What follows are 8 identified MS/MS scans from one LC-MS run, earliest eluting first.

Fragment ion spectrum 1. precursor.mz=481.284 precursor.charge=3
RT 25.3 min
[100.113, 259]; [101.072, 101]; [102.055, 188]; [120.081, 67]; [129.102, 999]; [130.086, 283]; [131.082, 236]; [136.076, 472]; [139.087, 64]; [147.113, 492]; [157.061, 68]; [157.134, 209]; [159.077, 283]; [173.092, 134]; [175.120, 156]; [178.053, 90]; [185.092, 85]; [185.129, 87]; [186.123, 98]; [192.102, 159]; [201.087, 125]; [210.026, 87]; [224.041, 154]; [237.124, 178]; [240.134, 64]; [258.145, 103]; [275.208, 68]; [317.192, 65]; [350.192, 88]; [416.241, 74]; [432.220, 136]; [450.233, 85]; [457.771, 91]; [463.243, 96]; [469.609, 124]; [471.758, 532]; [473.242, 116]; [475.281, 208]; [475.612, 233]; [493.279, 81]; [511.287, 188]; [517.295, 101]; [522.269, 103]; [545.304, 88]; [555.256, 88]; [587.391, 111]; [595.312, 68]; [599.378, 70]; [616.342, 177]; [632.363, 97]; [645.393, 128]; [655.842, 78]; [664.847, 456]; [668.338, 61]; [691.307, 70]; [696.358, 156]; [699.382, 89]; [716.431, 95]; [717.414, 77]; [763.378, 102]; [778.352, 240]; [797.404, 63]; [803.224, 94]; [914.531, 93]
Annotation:
m/z 147.11: y1+
m/z 275.21: y2+
m/z 587.39: y5+
m/z 716.43: y6+
m/z 914.53: y8+
m/z 457.77: y8++
m/z 129.10: y1-H2O+
m/z 130.09: y1-NH3+
m/z 511.29: b5-NH3+
m/z 101.07: a1+
m/z 475.28: p-H2O+++
m/z 475.61: p-NH3+++
m/z 102.06: immonium E
Sequences that fit: {"QTGKLPTEAQLKK": "highly likely"}

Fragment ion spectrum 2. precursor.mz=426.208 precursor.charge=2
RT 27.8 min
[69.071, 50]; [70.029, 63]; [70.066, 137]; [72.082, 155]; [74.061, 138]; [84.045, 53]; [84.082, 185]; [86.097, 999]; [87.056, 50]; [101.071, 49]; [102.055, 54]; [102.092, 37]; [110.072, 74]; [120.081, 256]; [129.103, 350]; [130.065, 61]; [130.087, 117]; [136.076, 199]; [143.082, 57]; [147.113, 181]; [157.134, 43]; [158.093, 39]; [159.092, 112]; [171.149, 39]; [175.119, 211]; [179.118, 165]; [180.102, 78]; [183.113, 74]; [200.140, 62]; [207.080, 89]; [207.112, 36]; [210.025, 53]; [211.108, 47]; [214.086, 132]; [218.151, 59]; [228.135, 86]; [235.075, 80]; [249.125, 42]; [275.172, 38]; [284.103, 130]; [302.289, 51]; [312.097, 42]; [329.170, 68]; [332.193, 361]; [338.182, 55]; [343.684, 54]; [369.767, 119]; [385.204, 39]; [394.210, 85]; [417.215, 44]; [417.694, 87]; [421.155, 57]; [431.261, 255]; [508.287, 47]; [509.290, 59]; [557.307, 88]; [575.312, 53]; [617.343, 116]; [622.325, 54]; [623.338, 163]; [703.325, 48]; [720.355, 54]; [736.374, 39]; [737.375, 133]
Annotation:
m/z 147.11: y1+
m/z 218.15: y2+
m/z 275.17: y3+
m/z 332.19: y4+
m/z 431.26: y5+
m/z 617.34: y6+
m/z 235.08: b2+
m/z 421.16: b3+
m/z 129.10: y1-H2O+
m/z 130.09: y1-NH3+
m/z 200.14: y2-H2O+
m/z 343.68: y7-H2O++
m/z 207.08: a2+
m/z 394.21: p-CH4SO++
m/z 417.69: p-NH3++
m/z 72.08: immonium V
m/z 84.08: immonium K-NH3
m/z 159.09: immonium W
Sequences that fit: {"M[+15.9949]SWVGGAK": "almost certain"}

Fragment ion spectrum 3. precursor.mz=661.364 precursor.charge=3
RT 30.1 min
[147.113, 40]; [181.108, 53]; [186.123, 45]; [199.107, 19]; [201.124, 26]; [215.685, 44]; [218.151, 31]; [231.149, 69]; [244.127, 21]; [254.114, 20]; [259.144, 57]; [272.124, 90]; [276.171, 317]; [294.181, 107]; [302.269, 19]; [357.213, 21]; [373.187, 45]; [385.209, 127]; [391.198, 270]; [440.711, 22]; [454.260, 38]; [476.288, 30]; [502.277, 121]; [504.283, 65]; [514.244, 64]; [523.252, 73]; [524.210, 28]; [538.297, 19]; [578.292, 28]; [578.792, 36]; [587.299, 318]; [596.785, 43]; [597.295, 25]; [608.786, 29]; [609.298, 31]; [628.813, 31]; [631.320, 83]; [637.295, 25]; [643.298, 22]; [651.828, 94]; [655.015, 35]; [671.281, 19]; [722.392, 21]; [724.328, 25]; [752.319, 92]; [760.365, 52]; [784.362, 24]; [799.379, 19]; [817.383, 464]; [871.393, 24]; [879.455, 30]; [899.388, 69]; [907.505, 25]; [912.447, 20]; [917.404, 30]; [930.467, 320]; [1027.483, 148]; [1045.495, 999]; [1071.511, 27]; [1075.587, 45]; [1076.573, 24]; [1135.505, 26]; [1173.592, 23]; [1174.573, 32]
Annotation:
m/z 147.11: y1+
m/z 218.15: y2+
m/z 879.46: y8+
m/z 1075.59: y10+
m/z 538.30: y10++
m/z 186.12: b2+
m/z 609.30: b6+
m/z 722.39: b7+
m/z 907.51: b9+
m/z 454.26: b9++
m/z 201.12: y2-NH3+
Sequences that fit: {"KGGQTHLGKPVFNTVAEAK": "highly likely"}

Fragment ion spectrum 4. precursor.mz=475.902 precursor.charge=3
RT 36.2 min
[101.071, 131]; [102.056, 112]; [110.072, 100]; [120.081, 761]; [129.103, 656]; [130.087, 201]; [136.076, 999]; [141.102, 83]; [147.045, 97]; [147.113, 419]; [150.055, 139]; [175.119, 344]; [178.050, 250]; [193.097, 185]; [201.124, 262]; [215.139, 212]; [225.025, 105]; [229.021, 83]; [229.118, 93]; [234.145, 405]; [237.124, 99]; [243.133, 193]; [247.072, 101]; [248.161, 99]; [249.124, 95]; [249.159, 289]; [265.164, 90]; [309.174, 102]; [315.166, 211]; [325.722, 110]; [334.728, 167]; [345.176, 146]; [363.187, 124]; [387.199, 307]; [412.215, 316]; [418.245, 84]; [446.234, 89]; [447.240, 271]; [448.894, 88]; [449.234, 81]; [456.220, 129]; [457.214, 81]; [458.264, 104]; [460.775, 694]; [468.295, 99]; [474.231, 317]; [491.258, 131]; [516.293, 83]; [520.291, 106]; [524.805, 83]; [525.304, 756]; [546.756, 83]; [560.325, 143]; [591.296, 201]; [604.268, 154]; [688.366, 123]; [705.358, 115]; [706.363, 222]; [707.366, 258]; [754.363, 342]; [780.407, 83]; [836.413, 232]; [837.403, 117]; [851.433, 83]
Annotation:
m/z 147.11: y1+
m/z 234.15: y2+
m/z 363.19: y3+
m/z 591.30: y5+
m/z 754.36: y6+
m/z 315.17: b3+
m/z 412.22: b4+
m/z 525.30: b5+
m/z 129.10: y1-H2O+
m/z 130.09: y1-NH3+
m/z 345.18: y3-H2O+
m/z 458.26: y4-H2O+
m/z 837.40: y7-CH4SO+
m/z 102.06: immonium E
m/z 136.08: immonium Y
Sequences that fit: {"KGEPIM[+15.9949]YDIESK": "almost certain"}

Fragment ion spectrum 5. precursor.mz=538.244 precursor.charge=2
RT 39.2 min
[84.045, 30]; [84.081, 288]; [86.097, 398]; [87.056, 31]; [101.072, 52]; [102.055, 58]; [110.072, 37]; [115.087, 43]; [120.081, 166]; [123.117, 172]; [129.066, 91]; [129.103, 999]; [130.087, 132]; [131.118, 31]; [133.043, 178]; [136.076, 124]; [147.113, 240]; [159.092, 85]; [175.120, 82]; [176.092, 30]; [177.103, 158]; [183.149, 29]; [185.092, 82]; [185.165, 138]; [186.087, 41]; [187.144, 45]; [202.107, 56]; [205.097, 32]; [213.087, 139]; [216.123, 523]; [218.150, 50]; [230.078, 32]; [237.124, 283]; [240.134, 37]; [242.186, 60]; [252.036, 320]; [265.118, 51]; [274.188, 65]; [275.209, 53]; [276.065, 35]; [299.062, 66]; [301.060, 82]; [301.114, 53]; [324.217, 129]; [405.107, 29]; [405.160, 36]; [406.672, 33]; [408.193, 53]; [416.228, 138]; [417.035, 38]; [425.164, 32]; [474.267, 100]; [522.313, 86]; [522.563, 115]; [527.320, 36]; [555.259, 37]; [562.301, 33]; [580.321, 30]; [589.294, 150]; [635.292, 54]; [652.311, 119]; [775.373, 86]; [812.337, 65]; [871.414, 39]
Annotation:
m/z 175.12: y1+
m/z 274.19: y2+
m/z 474.27: y4+
m/z 589.29: y5+
m/z 775.37: y6+
m/z 129.07: b2+
m/z 186.09: b3+
m/z 301.11: b4+
m/z 101.07: a2+
m/z 84.05: immonium E-H2O
m/z 102.06: immonium E
m/z 159.09: immonium W
Sequences that fit: {"AGGDWDAEVR": "highly likely"}

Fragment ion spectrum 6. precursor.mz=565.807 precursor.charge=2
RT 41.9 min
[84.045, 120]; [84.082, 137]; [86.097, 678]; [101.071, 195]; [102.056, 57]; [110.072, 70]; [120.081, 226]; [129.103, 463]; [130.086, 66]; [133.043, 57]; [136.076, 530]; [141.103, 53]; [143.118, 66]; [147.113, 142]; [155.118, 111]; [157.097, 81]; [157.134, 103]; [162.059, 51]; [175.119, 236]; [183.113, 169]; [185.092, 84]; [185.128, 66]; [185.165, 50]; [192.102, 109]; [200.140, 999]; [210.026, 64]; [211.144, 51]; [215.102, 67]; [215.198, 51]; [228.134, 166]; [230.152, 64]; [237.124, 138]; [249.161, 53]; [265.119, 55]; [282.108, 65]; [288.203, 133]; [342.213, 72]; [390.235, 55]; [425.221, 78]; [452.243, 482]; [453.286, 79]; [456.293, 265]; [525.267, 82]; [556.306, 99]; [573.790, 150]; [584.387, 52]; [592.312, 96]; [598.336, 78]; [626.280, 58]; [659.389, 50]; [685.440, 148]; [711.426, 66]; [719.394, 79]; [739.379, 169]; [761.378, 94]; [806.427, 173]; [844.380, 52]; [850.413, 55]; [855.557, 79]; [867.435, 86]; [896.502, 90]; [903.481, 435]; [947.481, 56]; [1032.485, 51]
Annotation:
m/z 147.11: y1+
m/z 719.39: y7+
m/z 806.43: y8+
m/z 903.48: y9+
m/z 452.24: y9++
m/z 228.13: b2+
m/z 129.10: y1-H2O+
m/z 130.09: y1-NH3+
m/z 200.14: a2+
m/z 84.08: immonium K-NH3
m/z 86.10: immonium L/I
Sequences that fit: {"NLPSDATATLK": "highly likely"}
Probably mixed in: VLRDNIQGITKPAIR (3+, m/z 565.34): y1+ 175.12, y2+ 288.20, y4+ 456.29, y5+ 584.39, b5+ 598.34, y6+ 685.44, b8+ 896.50

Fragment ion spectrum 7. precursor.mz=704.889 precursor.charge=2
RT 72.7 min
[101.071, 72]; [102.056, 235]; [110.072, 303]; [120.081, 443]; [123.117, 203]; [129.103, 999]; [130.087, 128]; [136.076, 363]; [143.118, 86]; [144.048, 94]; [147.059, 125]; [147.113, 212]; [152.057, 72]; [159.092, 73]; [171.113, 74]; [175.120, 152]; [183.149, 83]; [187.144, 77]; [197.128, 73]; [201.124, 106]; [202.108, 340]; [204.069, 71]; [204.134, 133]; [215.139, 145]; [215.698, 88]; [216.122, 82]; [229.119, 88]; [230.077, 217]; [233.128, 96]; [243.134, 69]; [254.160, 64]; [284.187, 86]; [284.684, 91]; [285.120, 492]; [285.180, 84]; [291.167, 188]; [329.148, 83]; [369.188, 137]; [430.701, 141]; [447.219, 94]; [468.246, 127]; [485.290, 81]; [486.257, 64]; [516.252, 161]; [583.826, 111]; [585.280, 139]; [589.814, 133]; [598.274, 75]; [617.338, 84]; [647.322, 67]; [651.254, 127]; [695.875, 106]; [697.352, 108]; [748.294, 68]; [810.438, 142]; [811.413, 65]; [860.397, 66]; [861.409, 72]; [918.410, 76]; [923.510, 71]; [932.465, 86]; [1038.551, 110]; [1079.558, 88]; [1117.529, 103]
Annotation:
m/z 285.12: y2+
m/z 697.35: y6+
m/z 810.44: y7+
m/z 1038.55: y9+
m/z 583.83: y10++
m/z 243.13: b2+
m/z 486.26: b4+
m/z 468.25: b4-H2O+
m/z 102.06: a1+
m/z 215.14: a2+
m/z 110.07: immonium H
Sequences that fit: {"ELKDILVEAIHE": "almost certain"}

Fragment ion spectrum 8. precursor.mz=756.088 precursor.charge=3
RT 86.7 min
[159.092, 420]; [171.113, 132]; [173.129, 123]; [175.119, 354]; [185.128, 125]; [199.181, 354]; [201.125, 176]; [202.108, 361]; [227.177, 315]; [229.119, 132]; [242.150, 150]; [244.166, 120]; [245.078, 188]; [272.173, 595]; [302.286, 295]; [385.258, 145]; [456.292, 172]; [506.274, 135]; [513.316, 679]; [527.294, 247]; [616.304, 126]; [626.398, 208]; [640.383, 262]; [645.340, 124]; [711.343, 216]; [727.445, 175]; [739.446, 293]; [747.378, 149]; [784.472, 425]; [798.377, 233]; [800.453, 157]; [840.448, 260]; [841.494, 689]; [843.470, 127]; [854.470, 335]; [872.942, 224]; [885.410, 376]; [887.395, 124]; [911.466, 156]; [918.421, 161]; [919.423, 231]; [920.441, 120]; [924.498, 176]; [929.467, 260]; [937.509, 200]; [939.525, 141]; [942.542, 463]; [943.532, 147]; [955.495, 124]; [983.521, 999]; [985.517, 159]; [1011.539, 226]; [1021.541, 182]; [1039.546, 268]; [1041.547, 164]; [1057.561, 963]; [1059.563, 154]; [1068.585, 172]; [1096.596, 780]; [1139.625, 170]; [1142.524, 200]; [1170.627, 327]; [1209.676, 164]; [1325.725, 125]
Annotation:
m/z 175.12: y1+
m/z 272.17: y2+
m/z 385.26: y3+
m/z 456.29: y4+
m/z 513.32: y5+
m/z 626.40: y6+
m/z 727.45: y7+
m/z 784.47: y8+
m/z 841.49: y9+
m/z 942.54: y10+
m/z 1057.56: y11+
m/z 1170.63: y12+
m/z 527.29: b5+
m/z 640.38: b6+
m/z 739.45: b7+
m/z 854.47: b8+
m/z 983.52: b9+
m/z 1096.60: b10+
m/z 1209.68: b11+
m/z 1039.55: y11-H2O+
m/z 171.11: int LG
m/z 185.13: int AL
m/z 199.18: int LI-CO
m/z 201.13: int ID-CO
m/z 227.18: int LI
m/z 229.12: int ID
m/z 242.15: int LGA
m/z 245.08: int DE
Sequences that fit: {"GRDVVIVDELIDTGGTLGALPR": "almost certain"}

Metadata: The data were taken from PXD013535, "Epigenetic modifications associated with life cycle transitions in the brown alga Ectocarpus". Sample origin: Ectocarpus siliculosus. Recorded for this sample: strain: Ec32; material: histones from isolated nuclei; extract: acid-extracted histones, SDS-PAGE gel band, protease digest. The proteins underwent trypsin digestion. Instrument: Q Exactive HF-X (fragmentation by HCD).